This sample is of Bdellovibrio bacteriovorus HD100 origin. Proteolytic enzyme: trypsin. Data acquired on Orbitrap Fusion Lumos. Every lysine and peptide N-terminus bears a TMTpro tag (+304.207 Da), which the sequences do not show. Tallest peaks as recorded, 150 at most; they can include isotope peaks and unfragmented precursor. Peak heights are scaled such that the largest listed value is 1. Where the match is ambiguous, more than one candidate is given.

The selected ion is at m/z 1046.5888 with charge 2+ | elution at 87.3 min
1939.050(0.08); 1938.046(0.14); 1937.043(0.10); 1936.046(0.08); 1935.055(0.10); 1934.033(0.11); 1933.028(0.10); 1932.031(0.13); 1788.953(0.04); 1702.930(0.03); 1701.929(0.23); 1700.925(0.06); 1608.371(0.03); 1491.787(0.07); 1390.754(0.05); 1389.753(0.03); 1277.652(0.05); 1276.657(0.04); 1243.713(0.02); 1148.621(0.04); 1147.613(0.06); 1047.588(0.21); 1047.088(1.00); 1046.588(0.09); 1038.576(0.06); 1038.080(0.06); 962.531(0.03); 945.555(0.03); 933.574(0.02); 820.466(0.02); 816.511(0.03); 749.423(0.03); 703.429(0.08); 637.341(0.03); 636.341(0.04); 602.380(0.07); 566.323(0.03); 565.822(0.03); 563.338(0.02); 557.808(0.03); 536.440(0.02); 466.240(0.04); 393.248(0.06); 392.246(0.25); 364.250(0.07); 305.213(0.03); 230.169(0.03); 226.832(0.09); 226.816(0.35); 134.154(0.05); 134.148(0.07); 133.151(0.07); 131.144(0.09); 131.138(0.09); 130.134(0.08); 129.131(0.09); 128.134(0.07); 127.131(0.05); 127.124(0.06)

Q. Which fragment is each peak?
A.
  466.240 y3+ +YQR
  636.341 y5+ +GI
  749.423 y6+ +L
  820.466 y7+ +A
  962.531 y9+ +AA
  1147.613 y11+ +NA
  1276.657 y12+ +E
  1389.753 y13+ +L
  1700.925 y16+ +PLT
  392.246 b1+ +S
  602.380 b3+ +PL
  703.429 b4+ +T
  816.511 b5+ +L
  945.555 b6+ +E
  364.250 a1+
  1038.080 parent-NH3++
  1046.588 parent++
  305.213 cleaved tag
  127.124 reporter ion
  127.131 reporter ion
  128.134 reporter ion
  129.131 reporter ion
  130.134 reporter ion
  131.138 reporter ion
  131.144 reporter ion
  133.151 reporter ion
  134.148 reporter ion
  134.154 reporter ion
  393.248 b1+ isotope
  637.341 y5+ isotope
  1038.576 parent-NH3++ isotope
  1148.621 y11+ isotope
  1277.652 y12+ isotope
  1390.754 y13+ isotope

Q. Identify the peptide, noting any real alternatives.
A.
1. SPLTLENAAAALGIYQR: near certain, 99%

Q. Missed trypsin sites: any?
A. The peptide contains none.

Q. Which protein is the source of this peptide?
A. CcpA protein (ccpA, Q6MPF1), residues 183 to 199.

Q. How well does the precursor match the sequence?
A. The calculated m/z comes out at 1046.5897, for an error of -0.9 ppm.